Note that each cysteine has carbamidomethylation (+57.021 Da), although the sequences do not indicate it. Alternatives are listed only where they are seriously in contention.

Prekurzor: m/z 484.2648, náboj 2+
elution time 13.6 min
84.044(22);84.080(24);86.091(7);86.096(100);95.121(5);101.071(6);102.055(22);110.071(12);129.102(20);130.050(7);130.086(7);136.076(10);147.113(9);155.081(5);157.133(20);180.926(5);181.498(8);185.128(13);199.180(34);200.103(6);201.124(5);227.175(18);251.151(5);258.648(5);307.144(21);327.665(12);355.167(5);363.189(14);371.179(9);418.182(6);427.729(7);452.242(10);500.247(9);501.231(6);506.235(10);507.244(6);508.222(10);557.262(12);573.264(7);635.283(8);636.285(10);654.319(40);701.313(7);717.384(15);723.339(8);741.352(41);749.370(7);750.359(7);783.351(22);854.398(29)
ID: LLSPGHTDK - confident
Theoretical neutral mass: 966.5134 Da
Precursor error: +1.7 ppm
Cleavages seen: 7 of 8
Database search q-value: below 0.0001
Protein: peptidylprolyl isomerase (TGME49_285850, S8F5H8)
Location: 92-100
Neutral mass: 966.515 Da
Order not shown by the fragments: T7-D8
Fragment ions: imm K-NH3 84.080 | imm L/I 86.096 | imm H 110.071 | y1-H2O 129.102 | y1-NH3 130.086 | y1 147.113 | int PG 155.081 | a2 199.180 | int LS 201.124 | b2 227.175 | y6++ 327.665 | y3 363.189 | y7++ 371.179 | y8++ 427.729 | y4 500.247 | y5 557.262 | y6 654.319 | y7-H2O 723.339 | y7 741.352
Likely co-fragmented peptide: KEDQAELEAQCK (3+), giving y2 307.144 | b4 501.231 | y4 506.235 | y5 635.283 | b6 701.313

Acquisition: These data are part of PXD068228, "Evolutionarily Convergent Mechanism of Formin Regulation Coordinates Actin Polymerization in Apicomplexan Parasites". The sample was sourced from Toxoplasma gondii ME49. The peptides come from proteins digested with trypsin. Data acquired on Orbitrap Eclipse.